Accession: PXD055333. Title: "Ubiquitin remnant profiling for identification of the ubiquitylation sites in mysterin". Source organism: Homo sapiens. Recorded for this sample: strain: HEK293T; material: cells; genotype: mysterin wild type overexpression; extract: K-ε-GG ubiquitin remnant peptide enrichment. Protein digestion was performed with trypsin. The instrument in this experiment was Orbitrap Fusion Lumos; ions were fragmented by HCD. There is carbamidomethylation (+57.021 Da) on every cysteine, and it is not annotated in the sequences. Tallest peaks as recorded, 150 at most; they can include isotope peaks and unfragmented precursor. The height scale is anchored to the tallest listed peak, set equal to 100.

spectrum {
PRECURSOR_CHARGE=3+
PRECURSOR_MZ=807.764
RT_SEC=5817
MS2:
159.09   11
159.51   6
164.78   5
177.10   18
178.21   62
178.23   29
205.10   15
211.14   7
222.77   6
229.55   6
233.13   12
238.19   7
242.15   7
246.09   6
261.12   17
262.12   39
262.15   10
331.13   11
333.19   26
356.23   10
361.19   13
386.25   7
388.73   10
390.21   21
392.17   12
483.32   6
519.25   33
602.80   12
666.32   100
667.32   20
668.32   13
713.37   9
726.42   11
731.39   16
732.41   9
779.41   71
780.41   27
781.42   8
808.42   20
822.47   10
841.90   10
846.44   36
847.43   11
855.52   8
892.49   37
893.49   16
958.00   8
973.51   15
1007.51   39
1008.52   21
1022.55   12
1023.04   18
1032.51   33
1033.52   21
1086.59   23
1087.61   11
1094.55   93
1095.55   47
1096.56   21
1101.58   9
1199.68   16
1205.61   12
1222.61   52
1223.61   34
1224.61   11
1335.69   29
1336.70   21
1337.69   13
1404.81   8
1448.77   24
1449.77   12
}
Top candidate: GFGVQELK[+114.0429]ILQSDLLFEQSR [99%]
Elemental formula: C108H173N29O34; Matched intensity: 67%; Bonds covered: 14 of 19; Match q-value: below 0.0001; Species: Homo sapiens; Precursor neutral mass: 2420.270 Da
Labelled peaks: {"666.32": "y(5)", "1094.55": "y(9)", "779.41": "y(6)", "1222.61": "y(10)", "1095.55": "y(9)+i", "1007.51": "y(8)", "262.12": "b(3)", "892.49": "y(7)", "1223.61": "y(10)+i", "519.25": "y(4)", "1335.69": "y(11)", "780.41": "y(6)+i", "333.19": "a(4)", "1448.77": "y(12)", "1086.59": "b(9)", "1336.70": "y(11)+i", "1008.52": "y(8)+i", "390.21": "y(3)", "1096.56": "y(9)+2i", "667.32": "y(5)+i", "177.10": "a(2)", "893.49": "y(7)+i", "1199.68": "b(10)", "973.51": "b(8)", "205.10": "b(2)", "361.19": "b(4)", "1337.69": "y(11)+2i", "602.80": "y(10)-H2O(2+)", "1022.55": "y(16)-NH3(2+)", "1449.77": "y(12)+i", "331.13": "internal QSD", "1224.61": "y(10)+2i", "356.23": "internal LK[+114.0429]", "262.15": "y(2)", "713.37": "b(7)-H2O", "781.42": "y(6)+2i", "242.15": "internal LQ"}